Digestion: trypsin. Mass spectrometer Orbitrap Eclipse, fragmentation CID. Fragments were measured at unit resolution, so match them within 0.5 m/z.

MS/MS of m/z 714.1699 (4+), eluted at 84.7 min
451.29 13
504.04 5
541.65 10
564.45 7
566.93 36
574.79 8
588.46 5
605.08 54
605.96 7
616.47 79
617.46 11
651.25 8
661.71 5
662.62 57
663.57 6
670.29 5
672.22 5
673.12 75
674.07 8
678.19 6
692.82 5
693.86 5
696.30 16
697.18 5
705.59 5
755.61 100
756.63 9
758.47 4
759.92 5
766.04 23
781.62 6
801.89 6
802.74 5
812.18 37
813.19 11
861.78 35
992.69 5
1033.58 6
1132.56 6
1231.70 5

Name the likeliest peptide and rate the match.
#1 [TMTpro]-IAVGSDADVVIWDPDK[TMTpro]LK[TMTpro] (prob. 99%)

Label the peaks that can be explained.
y1	451.29
y2	564.45
b9++	566.93
y9+++	574.79
b3	588.46
y5++	605.08
b10++	616.47
y6++	662.62
b11++	673.12
y7++	755.61
b12++	766.04
y8++	812.18
y9++	861.78
b8	1033.58
b9	1132.56
b10	1231.70